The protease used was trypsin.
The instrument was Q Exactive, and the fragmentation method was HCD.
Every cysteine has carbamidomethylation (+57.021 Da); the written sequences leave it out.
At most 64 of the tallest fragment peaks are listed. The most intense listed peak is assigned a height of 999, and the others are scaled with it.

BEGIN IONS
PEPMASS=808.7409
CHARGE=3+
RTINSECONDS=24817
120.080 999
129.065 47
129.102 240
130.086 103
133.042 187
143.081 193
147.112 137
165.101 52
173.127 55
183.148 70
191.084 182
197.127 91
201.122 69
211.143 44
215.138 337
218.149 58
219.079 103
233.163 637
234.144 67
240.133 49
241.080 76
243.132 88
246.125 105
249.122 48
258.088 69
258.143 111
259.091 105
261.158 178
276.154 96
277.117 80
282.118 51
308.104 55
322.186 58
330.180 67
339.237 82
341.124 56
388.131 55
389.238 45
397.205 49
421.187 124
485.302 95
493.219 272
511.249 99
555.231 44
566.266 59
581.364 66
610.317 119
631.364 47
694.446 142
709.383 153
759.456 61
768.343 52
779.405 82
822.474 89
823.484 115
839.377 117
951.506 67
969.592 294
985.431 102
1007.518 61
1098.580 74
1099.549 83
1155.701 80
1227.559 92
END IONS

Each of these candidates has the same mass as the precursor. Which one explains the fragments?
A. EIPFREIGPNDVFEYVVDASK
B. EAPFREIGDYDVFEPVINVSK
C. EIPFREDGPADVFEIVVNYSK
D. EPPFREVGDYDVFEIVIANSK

Option: C; peptide: EIPFREDGPADVFEIVVNYSK.

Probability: 99%
Labelled peaks: immonium F (120.080), y1-18 (129.102), y1-17 (130.086), y1 (147.112), a2 (215.138), y2 (234.144), b2 (243.132), b5^2 (322.186), y3 (397.205), y4 (511.249), y5 (610.317), y6 (709.383), y7 (822.474), y8 (951.506), y9 (1098.580), b11 (1227.559)